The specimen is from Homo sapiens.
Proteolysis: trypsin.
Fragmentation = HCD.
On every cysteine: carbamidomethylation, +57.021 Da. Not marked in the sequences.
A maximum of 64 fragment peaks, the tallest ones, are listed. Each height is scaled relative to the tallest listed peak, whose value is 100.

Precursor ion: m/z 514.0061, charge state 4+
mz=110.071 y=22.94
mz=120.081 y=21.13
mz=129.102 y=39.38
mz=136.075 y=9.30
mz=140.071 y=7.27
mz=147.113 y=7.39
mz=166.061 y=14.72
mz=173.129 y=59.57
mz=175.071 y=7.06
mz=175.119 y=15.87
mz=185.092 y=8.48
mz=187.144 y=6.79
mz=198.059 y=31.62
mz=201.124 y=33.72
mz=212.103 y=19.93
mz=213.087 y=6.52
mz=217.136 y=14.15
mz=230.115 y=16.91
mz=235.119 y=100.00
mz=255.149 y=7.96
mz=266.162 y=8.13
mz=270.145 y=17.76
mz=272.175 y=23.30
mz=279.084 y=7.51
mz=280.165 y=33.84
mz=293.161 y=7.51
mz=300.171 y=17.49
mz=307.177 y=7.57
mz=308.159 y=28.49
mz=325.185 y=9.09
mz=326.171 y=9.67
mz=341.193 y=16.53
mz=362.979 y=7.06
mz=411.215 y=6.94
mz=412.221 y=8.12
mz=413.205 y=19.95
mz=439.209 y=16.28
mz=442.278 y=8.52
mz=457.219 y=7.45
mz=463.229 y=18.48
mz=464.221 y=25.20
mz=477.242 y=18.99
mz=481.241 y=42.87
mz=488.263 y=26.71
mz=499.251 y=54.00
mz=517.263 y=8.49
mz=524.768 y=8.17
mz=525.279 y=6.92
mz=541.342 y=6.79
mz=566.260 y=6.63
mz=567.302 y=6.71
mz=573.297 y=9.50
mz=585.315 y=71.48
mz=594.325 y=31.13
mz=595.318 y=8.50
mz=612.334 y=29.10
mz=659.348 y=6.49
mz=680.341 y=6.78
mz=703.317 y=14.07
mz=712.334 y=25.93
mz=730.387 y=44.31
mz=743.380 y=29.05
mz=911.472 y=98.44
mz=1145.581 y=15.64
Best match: QTLSSIMM(+15.99)PHPASAPFGHK
How sure: likely, 65%
Other contenders: QTLSSIM(+15.99)MPHPASAPFGHK (unlikely, 35%)
Protein: Mediator of RNA polymerase II transcription subunit 17 (MED17, Q9NVC6)
Protein's organism: Homo sapiens
Precursor neutral mass: 2051.995 Da
Labelled peaks for the leading candidate:
- y1, 147.113
- y3, 341.193
- y4, 488.263
- y5, 585.315
- y5^2+, 293.161
- y7, 743.380
- y9, 911.472
- y10^2+, 524.768
- y11, 1145.581
- y11^2+, 573.297
- y13^2+, 712.334
- b2, 230.115
- b5, 517.263
- y1-H2O, 129.102
- y2-H2O, 266.162
- b2-H2O, 212.103
- b2-NH3, 213.087
- b3-H2O, 325.185
- b3-NH3, 326.171
- b4-H2O, 412.221
- b4-NH3, 413.205
- b5-H2O, 499.251
- b6-H2O, 612.334
- internal-LS-CO, 173.129
- internal-SS, 175.071
- internal-LS, 201.124
- internal-PH, 235.119
- internal-MM(+15.99), 279.084
- internal-PFGH, 439.209
- imm H, 110.071
- imm F, 120.081